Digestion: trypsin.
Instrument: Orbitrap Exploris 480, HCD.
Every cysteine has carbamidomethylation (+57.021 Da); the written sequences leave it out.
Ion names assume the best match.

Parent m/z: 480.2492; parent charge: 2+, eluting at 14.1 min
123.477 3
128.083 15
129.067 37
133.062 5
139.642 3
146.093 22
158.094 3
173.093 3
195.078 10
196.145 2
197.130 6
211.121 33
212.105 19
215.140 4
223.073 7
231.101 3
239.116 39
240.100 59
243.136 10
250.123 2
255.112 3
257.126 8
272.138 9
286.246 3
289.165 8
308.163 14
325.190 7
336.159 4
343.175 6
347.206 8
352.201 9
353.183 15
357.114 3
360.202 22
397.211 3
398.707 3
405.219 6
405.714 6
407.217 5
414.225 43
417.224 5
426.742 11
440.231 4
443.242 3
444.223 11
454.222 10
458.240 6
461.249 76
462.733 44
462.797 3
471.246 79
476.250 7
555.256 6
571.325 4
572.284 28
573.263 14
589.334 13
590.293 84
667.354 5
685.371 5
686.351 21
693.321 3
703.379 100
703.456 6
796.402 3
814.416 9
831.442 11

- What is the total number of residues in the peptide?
  8 residues in total.

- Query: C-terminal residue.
  The residue is asparagine (N).

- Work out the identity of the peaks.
  133.062: y1 +N | 289.165: y2 +R | 360.202: y3 +A | 461.249: y4 +T | 590.293: y5 +E | 703.379: y6 +L | 831.442: y7 +Q | 257.126: b2 +QQ | 414.225: b7^2 | 272.138: y2-17 | 343.175: y3-17 | 443.242: y4-18 | 444.223: y4-17 | 572.284: y5-18 | 573.263: y5-17 | 685.371: y6-18 | 686.351: y6-17 | 814.416: y7-17 | 407.217: y7-18^2 | 239.116: b2-18 | 240.100: b2-17 | 352.201: b3-18 | 353.183: b3-17 | 405.219: b7-18^2 | 405.714: b7-17^2 | 471.246: prec-18^2 | 173.093: internal-TA | 215.140: internal-LE-28 | 231.101: internal-ET | 243.136: internal-LE | 458.240: internal-ETAR

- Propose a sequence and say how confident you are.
  QQLETARN, probability 99%

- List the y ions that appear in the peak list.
  y1, y2, y3, y4, y5, y6 and y7.